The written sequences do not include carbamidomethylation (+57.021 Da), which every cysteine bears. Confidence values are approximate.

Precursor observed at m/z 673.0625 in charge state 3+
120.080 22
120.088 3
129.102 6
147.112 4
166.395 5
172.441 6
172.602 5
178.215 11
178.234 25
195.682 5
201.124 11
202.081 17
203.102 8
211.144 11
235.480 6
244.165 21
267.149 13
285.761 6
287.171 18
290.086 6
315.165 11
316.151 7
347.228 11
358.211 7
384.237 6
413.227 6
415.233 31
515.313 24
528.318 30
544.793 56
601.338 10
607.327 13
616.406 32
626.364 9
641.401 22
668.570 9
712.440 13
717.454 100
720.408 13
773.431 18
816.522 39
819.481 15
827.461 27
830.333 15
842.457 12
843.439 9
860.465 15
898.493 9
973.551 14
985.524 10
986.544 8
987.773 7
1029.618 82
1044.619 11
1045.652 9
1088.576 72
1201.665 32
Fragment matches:
- y1 +K, 147.112
- y3 +TV, 347.228
- y6 +GVL, 616.406
- y7 +T, 717.454
- y8 +V, 816.522
- b4, 384.237
- b6 +EL, 626.364
- b7 +F, 773.431
- b8 +S, 860.465
- b9 +L, 973.551
- b10 +D, 1088.576
- b10²⁺, 544.793
- b11 +L, 1201.665
- b11²⁺, 601.338
- y1-H2O, 129.102
- b8-H2O, 842.457
- b8-NH3, 843.439
- b16-NH3²⁺, 827.461
- internal SL, 201.124
- internal SLD, 316.151
- F immonium, 120.080
Candidate peptides:
1. AGVRELFSLDLVTGVLTVK | very strong, 99%
Theoretical neutral mass: 2016.1619 Da
Share of listed intensity explained: 50%
Backbone bonds with an ion: 11 of 18
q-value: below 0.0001
Precursor neutral mass: 2016.166 Da
Order taken from the database: A1-R4, E5-L6, G14-L16, T17-V18
Likely co-fragmented peptide: SGGLPLVLSMLTR, 2+, precursor 672.39. Ions: b3 202.081, b4 315.165, y5 607.327, y6 720.408, y7 819.481, y9 1029.618

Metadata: For digestion, trypsin was used. Setup: Orbitrap Fusion Lumos, HCD.